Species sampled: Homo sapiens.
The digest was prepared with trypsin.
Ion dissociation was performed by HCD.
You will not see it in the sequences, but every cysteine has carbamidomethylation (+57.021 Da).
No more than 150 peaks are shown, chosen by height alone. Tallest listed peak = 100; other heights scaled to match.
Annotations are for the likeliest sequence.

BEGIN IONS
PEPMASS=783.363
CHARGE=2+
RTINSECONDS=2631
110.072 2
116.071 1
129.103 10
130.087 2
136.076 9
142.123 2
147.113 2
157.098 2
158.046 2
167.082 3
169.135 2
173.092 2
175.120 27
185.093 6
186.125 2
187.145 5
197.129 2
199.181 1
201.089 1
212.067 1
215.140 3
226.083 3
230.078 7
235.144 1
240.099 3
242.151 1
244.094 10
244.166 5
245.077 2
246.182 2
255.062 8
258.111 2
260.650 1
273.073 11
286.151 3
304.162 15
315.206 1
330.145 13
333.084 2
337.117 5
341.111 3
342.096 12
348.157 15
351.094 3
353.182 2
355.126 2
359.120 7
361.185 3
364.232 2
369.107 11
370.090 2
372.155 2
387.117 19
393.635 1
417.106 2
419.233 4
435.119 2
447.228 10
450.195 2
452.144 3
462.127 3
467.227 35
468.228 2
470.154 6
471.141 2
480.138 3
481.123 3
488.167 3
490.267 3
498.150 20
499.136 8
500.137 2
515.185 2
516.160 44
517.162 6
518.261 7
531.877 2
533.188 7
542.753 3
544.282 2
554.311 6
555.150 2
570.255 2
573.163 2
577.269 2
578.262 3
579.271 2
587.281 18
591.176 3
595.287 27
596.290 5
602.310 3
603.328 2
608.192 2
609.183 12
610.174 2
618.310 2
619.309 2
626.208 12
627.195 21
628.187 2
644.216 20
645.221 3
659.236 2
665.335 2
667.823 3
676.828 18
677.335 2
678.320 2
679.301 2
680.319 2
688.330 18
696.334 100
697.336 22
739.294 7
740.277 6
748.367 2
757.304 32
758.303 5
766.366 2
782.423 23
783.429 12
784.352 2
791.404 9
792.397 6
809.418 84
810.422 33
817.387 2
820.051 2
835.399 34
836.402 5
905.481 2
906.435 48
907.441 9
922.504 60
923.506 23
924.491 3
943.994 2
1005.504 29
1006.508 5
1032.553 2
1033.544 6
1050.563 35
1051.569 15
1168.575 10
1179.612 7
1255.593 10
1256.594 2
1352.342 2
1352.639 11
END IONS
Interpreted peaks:
  175.12 y1 +R
  304.16 y2 +E
  467.23 y3 +Y
  595.29 y4 +Q
  696.33 y5 +T
  809.42 y6 +I
  922.50 y7 +L
  1050.56 y8 +Q
  1179.61 y9 +E
  158.05 b1 +(+42.01)-D
  273.07 b2 +D
  387.12 b3 +N
  516.16 b4 +E
  644.22 b5 +Q
  757.30 b6 +L
  286.15 y2-H2O
  578.26 y4-NH3
  678.32 y5-H2O
  791.40 y6-H2O
  792.40 y6-NH3
  905.48 y7-NH3
  1032.55 y8-H2O
  1033.54 y8-NH3
  255.06 b2-H2O
  369.11 b3-H2O
  370.09 b3-NH3
  498.15 b4-H2O
  499.14 b4-NH3
  626.21 b5-H2O
  627.20 b5-NH3
  739.29 b6-H2O
  740.28 b6-NH3
  245.08 a2
  359.12 a3
  488.17 a4
  187.15 int IT-CO
  197.13 int IT-H2O
  215.14 int IT
  226.08 int NE-H2O
  230.08 int DN
  240.10 int EQ-H2O
  242.15 int QL
  244.09 int NE
  258.11 int EQ
  372.16 int NEQ
  136.08 Imm-Y
  468.23 y3 isotope
  500.14 b4-NH3 isotope
  517.16 b4 isotope
  579.27 y4-NH3 isotope
  596.29 y4 isotope
  645.22 b5 isotope
  697.34 y5 isotope
  758.30 b6 isotope
  810.42 y6 isotope
  923.51 y7 isotope
  1051.57 y8 isotope
Hits:
1) (+42.01)-DDNEQLITQYER - 0.99
Mods: acetylation on the N-terminus; Formula: C65H100N18O27; Monoisotopic mass: 1564.7005 Da; Protein match: C-Jun-amino-terminal kinase-interacting protein 4 (SPAG9, O60271); Protein's organism: Homo sapiens; Precursor neutral mass: 1564.711 Da